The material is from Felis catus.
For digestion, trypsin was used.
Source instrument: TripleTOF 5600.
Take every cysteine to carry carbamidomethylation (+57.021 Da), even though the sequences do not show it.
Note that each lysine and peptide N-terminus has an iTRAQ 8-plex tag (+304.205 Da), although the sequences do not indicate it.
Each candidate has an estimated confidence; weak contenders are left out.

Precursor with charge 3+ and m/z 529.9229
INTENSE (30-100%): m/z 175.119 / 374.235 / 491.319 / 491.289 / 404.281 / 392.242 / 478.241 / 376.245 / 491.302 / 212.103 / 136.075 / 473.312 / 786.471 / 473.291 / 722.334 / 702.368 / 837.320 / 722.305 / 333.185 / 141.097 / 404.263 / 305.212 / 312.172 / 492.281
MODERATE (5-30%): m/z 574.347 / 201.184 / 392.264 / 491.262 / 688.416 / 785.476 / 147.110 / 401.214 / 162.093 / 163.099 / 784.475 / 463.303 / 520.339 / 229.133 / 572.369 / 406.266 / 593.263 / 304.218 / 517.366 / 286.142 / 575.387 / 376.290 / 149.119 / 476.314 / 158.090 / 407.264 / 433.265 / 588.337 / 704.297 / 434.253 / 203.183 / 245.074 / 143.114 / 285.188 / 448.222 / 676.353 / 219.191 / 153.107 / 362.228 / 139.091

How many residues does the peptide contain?
Peptide length = 11 residues.

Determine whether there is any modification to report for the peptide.
Yes. Mods: oxidation on M3.

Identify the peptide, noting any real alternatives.
  SVM(ox)IDEDMTAR (firm, 99%)

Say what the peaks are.
158.090 [y1-NH3+], 175.119 [y1+], 229.133 [y2-NH3+], 305.212 [tag ion], 392.242 [b1+], 473.312 [b2-H2O+], 478.241 [y4+], 491.319 [b2+], 574.347 [b3-CH4SO+], 593.263 [y5+], 704.297 [y6-H2O+], 722.305 [y6+], 837.320 [y7+]

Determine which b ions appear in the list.
b1 and b2.

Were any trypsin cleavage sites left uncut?
Zero missed sites.

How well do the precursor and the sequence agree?
The theoretical m/z is 529.9268, which gives an error of -7.4 ppm.